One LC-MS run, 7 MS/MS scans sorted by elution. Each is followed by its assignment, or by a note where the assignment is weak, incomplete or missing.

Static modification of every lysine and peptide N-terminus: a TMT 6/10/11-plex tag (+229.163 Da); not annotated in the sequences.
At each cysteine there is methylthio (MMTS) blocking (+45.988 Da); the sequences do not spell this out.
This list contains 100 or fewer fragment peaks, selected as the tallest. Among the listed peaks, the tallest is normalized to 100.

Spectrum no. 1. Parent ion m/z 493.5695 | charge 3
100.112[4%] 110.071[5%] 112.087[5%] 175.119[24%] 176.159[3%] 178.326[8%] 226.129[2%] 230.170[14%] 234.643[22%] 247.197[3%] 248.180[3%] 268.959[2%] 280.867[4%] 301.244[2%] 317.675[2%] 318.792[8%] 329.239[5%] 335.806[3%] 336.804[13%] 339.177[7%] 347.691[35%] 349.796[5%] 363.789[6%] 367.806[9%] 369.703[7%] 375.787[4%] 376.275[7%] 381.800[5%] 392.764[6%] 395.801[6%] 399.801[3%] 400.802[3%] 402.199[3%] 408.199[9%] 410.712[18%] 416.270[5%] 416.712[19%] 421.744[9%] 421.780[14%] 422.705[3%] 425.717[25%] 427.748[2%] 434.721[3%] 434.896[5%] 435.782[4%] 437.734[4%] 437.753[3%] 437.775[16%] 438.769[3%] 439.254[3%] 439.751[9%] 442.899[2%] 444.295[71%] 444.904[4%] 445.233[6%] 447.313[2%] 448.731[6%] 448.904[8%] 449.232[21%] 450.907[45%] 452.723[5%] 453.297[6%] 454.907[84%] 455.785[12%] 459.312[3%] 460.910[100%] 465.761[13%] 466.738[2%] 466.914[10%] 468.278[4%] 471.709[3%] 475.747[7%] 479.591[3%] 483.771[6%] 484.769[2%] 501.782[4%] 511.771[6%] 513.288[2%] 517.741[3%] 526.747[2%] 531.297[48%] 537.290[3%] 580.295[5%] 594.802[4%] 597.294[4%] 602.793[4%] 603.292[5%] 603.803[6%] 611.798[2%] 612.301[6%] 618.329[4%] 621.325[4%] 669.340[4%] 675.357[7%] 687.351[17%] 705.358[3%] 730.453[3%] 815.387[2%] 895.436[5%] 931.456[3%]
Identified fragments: 175.119 (y1); 468.278 (y3); 234.643 (y3++); 347.691 (y5++); 329.239 (b1); 416.270 (b2); 531.297 (b3); 618.329 (b4); 226.129 (y3-NH3++); 580.295 (y4-NH3); 339.177 (y5-NH3++); 425.717 (y7-H3PO4++); 526.747 (y9-H3PO4++); 513.288 (b3-H2O); 687.351 (b5-H3PO4); 603.803 (b9-H3PO4++); 301.244 (a1); 460.910 (prec-H3PO4+++); 110.071 (imm. H); 112.087 (imm. R-NH3); 230.170 (cleaved tag)
Ranked matches:
- VSDSS[Phospho]PEHRR: high
Chemical formula: C54[13C]4H97N19[15N]O23P
Calculated monoisotopic mass: 1477.6878 Da
Source protein: Zinc finger CCCH domain-containing protein 3 (Zc3h3, Q8CHP0)

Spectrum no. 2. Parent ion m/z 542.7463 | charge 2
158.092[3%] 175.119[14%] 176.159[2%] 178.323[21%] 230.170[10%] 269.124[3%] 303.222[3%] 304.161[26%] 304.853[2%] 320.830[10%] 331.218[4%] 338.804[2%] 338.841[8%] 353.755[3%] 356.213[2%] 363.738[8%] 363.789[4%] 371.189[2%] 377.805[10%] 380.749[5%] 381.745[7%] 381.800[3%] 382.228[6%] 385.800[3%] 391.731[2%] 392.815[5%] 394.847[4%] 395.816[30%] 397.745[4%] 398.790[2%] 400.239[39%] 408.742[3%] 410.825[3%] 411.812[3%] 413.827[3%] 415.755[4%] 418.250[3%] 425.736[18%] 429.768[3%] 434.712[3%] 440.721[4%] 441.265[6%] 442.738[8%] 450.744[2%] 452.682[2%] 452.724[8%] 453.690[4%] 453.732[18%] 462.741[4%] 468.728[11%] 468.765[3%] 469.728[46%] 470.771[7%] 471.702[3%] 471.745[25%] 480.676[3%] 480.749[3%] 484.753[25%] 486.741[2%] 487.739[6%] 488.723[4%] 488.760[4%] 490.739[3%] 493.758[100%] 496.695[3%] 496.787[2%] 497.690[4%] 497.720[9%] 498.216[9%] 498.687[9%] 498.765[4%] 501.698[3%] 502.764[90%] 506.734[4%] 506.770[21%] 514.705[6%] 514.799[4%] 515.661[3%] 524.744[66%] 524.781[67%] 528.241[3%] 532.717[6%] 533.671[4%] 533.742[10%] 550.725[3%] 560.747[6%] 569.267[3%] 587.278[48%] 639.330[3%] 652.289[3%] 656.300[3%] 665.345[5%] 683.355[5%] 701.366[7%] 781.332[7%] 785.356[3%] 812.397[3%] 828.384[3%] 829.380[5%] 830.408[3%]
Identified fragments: 175.119 (y1); 304.161 (y2); 587.278 (y5); 331.218 (b1); 498.216 (b2); 652.289 (b4); 781.332 (b5); 158.092 (y1-NH3); 569.267 (y5-H2O); 656.300 (y6-H3PO4); 400.239 (b2-H3PO4); 683.355 (b5-H3PO4); 812.397 (b6-H3PO4); 303.222 (a1); 493.758 (prec-H3PO4++); 533.742 (prec-H2O++); 230.170 (cleaved tag)
Ranked matches:
- TS[Phospho]PGEER: high
Chemical formula: C38[13C]4H71N11[15N]O19P
Calculated monoisotopic mass: 1083.4801 Da
Source protein: Spectrin beta chain (Sptb, Q3UGX2)

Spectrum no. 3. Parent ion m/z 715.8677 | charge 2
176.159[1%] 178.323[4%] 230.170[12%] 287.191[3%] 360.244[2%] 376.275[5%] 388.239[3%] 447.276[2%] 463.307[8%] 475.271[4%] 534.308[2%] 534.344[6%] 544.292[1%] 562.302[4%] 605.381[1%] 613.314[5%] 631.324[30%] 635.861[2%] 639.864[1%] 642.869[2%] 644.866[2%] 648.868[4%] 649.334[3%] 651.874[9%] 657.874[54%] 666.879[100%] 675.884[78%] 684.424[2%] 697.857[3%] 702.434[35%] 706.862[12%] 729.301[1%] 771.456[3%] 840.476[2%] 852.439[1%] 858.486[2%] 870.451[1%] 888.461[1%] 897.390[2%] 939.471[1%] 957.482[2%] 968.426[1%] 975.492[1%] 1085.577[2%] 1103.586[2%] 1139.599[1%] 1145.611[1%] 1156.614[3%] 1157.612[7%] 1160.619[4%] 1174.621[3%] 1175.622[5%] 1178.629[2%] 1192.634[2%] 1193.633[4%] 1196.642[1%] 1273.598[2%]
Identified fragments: 376.275 (y1); 463.307 (y2); 534.344 (y3); 605.381 (y4); 702.434 (y5); 287.191 (b1); 388.239 (b2); 475.271 (b3); 562.302 (b4); 729.301 (b5); 897.390 (b7); 968.426 (b8); 684.424 (y5-H2O); 771.456 (y6-H3PO4); 858.486 (y7-H3PO4); 544.292 (b4-H2O); 631.324 (b5-H3PO4); 870.451 (b8-H3PO4); 957.482 (b9-H3PO4); 360.244 (a2); 447.276 (a3); 534.308 (a4); 666.879 (prec-H3PO4++); 706.862 (prec-H2O++); 230.170 (cleaved tag)
Ranked matches:
- GTSSS[Phospho]PAASK: high
Chemical formula: C51[13C]8H102N13[15N]2O23P
Calculated monoisotopic mass: 1429.7220 Da
Source protein: E3 ubiquitin-protein ligase DTX3L (Dtx3l, Q3UIR3)

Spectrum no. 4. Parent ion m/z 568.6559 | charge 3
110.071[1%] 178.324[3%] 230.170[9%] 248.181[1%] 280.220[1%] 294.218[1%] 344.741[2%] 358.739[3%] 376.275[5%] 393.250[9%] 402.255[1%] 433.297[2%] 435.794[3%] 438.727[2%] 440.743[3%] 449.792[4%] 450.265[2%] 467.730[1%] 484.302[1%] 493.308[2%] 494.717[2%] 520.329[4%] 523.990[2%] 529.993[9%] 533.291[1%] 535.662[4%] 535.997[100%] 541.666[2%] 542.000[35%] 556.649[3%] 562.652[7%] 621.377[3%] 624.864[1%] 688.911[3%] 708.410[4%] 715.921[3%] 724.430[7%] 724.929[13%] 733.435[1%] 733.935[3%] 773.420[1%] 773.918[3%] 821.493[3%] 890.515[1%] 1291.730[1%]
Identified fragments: 376.275 (y1); 433.297 (y2); 520.329 (y3); 621.377 (y4); 708.410 (y5); 821.493 (y6); 294.218 (b1++); 358.739 (b2++); 890.515 (y7-H3PO4); 393.250 (b3-H3PO4++); 449.792 (b4-H3PO4++); 493.308 (b5-H3PO4++); 533.291 (b5-H2O++); 535.997 (prec-H3PO4+++); 562.652 (prec-H2O+++); 230.170 (cleaved tag)
Ranked matches:
- KES[Phospho]LSTSGK: high
Chemical formula: C62[13C]12H130N14[15N]3O25P
Calculated monoisotopic mass: 1702.9475 Da
Source protein: Ras-responsive element-binding protein 1 (Rreb1, Q3UH06)

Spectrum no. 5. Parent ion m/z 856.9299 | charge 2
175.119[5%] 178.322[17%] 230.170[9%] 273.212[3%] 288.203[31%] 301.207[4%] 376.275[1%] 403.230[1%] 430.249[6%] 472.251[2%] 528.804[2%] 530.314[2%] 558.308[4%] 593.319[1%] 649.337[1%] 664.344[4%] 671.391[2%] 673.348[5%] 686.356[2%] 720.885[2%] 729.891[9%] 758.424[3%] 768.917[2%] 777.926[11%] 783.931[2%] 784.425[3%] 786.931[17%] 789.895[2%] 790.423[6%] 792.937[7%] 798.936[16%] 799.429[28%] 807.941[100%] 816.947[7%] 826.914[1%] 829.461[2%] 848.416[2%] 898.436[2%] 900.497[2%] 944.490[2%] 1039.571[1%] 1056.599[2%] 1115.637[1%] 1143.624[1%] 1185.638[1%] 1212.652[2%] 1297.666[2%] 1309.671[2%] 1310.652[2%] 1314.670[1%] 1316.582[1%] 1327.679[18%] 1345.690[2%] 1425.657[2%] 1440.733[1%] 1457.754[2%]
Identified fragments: 175.119 (y1); 288.203 (y2); 403.230 (y3); 301.207 (b1); 430.249 (b2); 558.308 (b3); 671.391 (b4); 758.424 (b5); 829.461 (b6); 900.497 (b7); 1056.599 (b8); 528.804 (b8++); 1143.624 (b9); 1425.657 (b11); 472.251 (y4-H3PO4); 944.490 (y9-H3PO4); 1185.638 (y11-H3PO4); 593.319 (y11-H3PO4++); 1314.670 (y12-H3PO4); 1039.571 (b8-NH3); 1212.652 (b10-H3PO4); 1327.679 (b11-H3PO4); 664.344 (b11-H3PO4++); 720.885 (b12-H3PO4++); 273.212 (a1); 530.314 (a3); 1115.637 (a9); 807.941 (prec-H3PO4++); 848.416 (prec-NH3++); 230.170 (cleaved tag)
Ranked matches:
- AEQLSAARSS[Phospho]DLR: fairly high
- AEQLSAARS[Phospho]SDLR: very low
Localization is not certain.
Chemical formula: C64[13C]4H119N21[15N]O27P
Calculated monoisotopic mass: 1711.8457 Da
Source protein: Spectrin beta chain, erythrocytic (Sptb, P15508)

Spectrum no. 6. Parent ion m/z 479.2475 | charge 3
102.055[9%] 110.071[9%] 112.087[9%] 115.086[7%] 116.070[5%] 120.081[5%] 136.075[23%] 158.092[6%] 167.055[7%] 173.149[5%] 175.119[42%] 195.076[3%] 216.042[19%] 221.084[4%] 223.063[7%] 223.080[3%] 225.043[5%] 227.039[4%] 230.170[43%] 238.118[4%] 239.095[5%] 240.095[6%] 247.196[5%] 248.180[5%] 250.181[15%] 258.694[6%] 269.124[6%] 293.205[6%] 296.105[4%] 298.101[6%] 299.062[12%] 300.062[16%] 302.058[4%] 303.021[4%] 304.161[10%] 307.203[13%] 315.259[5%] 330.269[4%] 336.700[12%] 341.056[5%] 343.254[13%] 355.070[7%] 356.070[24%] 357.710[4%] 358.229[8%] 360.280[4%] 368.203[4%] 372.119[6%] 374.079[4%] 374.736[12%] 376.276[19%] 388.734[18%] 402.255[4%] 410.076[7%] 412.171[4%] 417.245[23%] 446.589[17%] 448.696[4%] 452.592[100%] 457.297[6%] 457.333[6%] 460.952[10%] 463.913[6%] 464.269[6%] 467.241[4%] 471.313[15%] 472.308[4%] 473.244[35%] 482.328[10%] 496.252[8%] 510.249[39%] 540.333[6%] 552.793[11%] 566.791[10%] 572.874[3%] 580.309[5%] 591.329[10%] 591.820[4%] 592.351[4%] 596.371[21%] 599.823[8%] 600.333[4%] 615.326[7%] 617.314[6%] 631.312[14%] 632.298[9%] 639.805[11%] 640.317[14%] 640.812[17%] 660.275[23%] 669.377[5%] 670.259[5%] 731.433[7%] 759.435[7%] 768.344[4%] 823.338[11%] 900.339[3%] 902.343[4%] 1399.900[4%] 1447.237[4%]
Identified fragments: 175.119 (y1); 304.161 (y2); 417.245 (y3); 660.275 (y4); 823.338 (y5); 412.171 (y5++); 343.254 (b1); 250.181 (b2++); 307.203 (b3++); 388.734 (b4++); 510.249 (b5++); 566.791 (b6++); 631.312 (b7++); 158.092 (y1-NH3); 482.328 (b2-NH3); 596.371 (b3-NH3); 759.435 (b4-NH3); 315.259 (a1); 446.589 (prec-H3PO4+++); 473.244 (prec-H2O+++); 102.055 (imm. E); 112.087 (imm. R-NH3); 136.075 (imm. Y); 216.042 (imm. Y(ph)); 230.170 (cleaved tag)
Ranked matches:
- IRNYY[Phospho]LER: high
Chemical formula: C59[13C]4H100N16[15N]O19P
Calculated monoisotopic mass: 1434.7224 Da
Source protein: Titin (Ttn, A2ASS6)

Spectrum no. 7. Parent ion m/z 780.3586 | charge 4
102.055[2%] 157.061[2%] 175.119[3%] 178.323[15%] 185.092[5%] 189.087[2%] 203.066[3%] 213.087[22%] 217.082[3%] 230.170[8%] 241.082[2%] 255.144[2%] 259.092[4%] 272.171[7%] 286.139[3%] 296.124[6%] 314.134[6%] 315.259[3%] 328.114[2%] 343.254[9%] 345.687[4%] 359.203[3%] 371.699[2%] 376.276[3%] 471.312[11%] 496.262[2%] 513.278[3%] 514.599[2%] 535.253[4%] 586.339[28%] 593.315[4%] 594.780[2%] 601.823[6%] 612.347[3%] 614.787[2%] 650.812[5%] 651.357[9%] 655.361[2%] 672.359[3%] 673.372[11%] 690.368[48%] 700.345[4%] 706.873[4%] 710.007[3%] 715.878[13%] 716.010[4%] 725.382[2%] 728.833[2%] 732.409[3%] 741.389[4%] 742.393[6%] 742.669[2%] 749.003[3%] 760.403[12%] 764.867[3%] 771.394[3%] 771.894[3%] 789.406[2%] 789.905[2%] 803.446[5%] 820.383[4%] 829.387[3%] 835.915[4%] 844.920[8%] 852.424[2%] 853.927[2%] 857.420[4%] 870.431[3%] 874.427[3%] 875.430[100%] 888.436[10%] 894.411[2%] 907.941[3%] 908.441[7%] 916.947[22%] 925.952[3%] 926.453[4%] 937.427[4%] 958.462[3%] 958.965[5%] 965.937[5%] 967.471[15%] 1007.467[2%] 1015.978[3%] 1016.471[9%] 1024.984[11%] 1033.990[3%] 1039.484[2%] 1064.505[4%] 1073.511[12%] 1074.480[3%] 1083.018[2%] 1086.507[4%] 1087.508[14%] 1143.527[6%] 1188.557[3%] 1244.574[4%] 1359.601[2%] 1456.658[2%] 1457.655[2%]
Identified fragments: 175.119 (y1); 272.171 (y2); 359.203 (y3); 496.262 (y4); 593.315 (y5); 690.368 (y6); 345.687 (y6++); 650.812 (y11++); 700.345 (y12++); 764.867 (y13++); 829.387 (y14++); 937.427 (y16++); 965.937 (y17++); 343.254 (b1); 471.312 (b2); 586.339 (b3); 673.372 (b4); 760.403 (b5); 875.430 (b6); 1087.508 (b8); 1188.557 (b9); 255.144 (y2-NH3); 672.359 (y6-H2O); 601.823 (y11-H3PO4++); 651.357 (y12-H3PO4++); 715.878 (y13-H3PO4++); 820.383 (y14-H2O++); 844.920 (y15-H3PO4++); 888.436 (y16-H3PO4++); 916.947 (y17-H3PO4++); 967.471 (y18-H3PO4++); 1024.984 (y19-H3PO4++); 1073.511 (y20-H3PO4++); 655.361 (b4-H2O); 742.393 (b5-H2O); 857.420 (b6-H2O); 315.259 (a1); 732.409 (a5); 185.092 (internal SP); 189.087 (internal DT-CO); 203.066 (internal DS); 213.087 (internal DP); 217.082 (internal DT); 241.082 (internal EE-H2O); 259.092 (internal EE); 296.124 (internal PDT-H2O); 314.134 (internal PDT); 328.114 (internal DPD); 102.055 (imm. E); 230.170 (cleaved tag)
Ranked matches:
- LQDSSDPDTGSEEEVSSRLS[Phospho]PPHSPR: medium
- LQDSSDPDTGSEEEVSS[Phospho]RLSPPHSPR: very low
- LQDSSDPDTGSEEEVS[Phospho]SRLSPPHSPR: very low
Localization is not certain.
Source protein: Rho guanine nucleotide exchange factor 2 (Arhgef2, Q60875)

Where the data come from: Source species: Mus musculus. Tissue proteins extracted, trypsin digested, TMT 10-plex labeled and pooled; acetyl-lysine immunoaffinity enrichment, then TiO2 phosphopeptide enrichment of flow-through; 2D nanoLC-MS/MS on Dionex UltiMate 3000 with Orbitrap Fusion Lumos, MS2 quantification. Proteins were subjected to digestion with trypsin. Spectrometer: Orbitrap Fusion Lumos.